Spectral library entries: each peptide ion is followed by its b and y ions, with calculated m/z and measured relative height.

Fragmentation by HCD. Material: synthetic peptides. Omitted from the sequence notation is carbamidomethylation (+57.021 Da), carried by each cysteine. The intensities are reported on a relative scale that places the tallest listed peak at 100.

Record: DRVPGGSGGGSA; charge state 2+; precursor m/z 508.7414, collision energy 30
840.396[100] = b10+
371.204[72] = b3+
177.087[55] = y2+
646.279[45] = y9+
783.374[44] = b9+
392.191[37] = b9++
420.702[37] = b10++
726.353[33] = b8+
272.135[29] = b2+
669.331[26] = b7+
464.218[22] = b11++
582.299[19] = b6+
927.428[16] = b11+
363.680[12] = b8++
525.278[12] = b5+
234.108[11] = y3+
348.151[7] = y5+
745.348[5] = y10+

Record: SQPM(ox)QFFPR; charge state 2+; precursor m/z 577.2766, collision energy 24
469.731[100] = y7++
938.455[43] = y7+
216.098[25] = b2+
272.172[4] = y2+
694.367[3] = y5+
419.240[2] = y3+
566.309[1] = y4+

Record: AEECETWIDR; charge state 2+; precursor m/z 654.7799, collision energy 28
690.357[100] = y5+
979.430[96] = y7+
201.087[93] = b2+
1108.473[93] = y8+
589.309[76] = y4+
819.400[75] = y6+
403.230[60] = y3+
290.146[59] = y2+
175.119[27] = y1+
330.130[26] = b3+
490.219[13] = y7++
554.740[11] = y8++
619.203[5] = b5+
720.250[4] = b6+
1019.414[1] = b8+

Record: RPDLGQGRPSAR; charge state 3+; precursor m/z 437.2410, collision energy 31
471.267[100] = y9++
577.307[83] = y11++
369.188[41] = b3+
175.119[29] = y1+
539.294[24] = b5+
528.781[19] = y10++
293.675[15] = y5++
322.185[15] = y6++
568.302[15] = b11++
724.374[14] = b7+
482.272[11] = b4+
254.161[10] = b2+
414.725[9] = y8++
667.352[9] = b6+
489.267[6] = b9++
586.342[6] = y5+
334.180[5] = b6++
362.690[5] = b7++
643.363[5] = y6+
270.150[4] = b5++
386.215[3] = y7++
430.241[2] = y4+
333.188[1] = y3+
828.443[1] = y8+

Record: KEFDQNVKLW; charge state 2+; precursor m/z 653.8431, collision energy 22
551.798[100] = b9++
989.505[42] = b8+
318.181[33] = y2+
861.410[26] = b7+
205.097[19] = y1+
520.240[12] = b4+
787.446[12] = y6+
1049.542[12] = y8+
1178.584[12] = y9+
446.276[9] = y3+
495.256[7] = b8++
762.342[5] = b6+
902.473[5] = y7+
258.145[2] = b2+

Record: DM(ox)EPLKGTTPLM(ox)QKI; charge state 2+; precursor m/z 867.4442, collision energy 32
260.197[100] = y2+
671.892[93] = y12++
263.070[90] = b2+
745.428[90] = y6+
392.112[72] = b3+
1004.544[72] = y9+
989.461[62] = b9+
535.291[41] = y4+
809.931[34] = y14++
489.165[28] = b4+
846.475[28] = y7+
1132.639[28] = y10+
388.255[24] = y3+
602.249[24] = b5+
1199.598[24] = b11+
1342.776[21] = y12+
888.413[17] = b8+
566.823[14] = y10++
736.413[14] = y13++
543.760[10] = b10++
730.344[10] = b6+
787.365[10] = b7+
600.302[7] = b11++
623.365[7] = y11++
648.375[7] = y5+
947.523[7] = y8+
1245.724[7] = y11+

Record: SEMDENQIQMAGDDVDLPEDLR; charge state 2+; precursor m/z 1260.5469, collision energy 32
629.325[100] = y5+
1243.580[58] = y11+
742.409[57] = y6+
288.203[46] = y2+
1314.617[46] = y12+
1445.658[38] = y13+
1573.716[29] = y14+
834.293[26] = b7+
947.378[21] = b8+
857.436[20] = y7+
956.505[11] = y8+
1071.532[10] = y9+
706.235[9] = b6+
1686.800[9] = y15+
217.082[8] = b2+
403.230[7] = y3+

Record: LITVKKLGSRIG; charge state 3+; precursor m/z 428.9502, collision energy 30
529.838[100] = y10++
429.780[42] = y8++
602.362[34] = y6+
586.380[31] = y11++
730.457[29] = y7+
489.278[27] = y5+
227.175[11] = b2+
479.314[11] = y9++
858.552[10] = y8+
365.732[6] = y7++
432.257[3] = y4+
328.223[2] = b3+

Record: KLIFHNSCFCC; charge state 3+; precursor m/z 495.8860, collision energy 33
179.048[100] = y1+
500.755[18] = b8++
339.079[11] = y2+
574.289[8] = b9++
420.740[6] = b7++
355.270[3] = b3+
1000.503[3] = b8+
242.186[2] = b2+
377.224[2] = b6++
502.339[2] = b4+
639.398[2] = b5+
753.441[1] = b6+
840.473[1] = b7+
1147.572[1] = b9+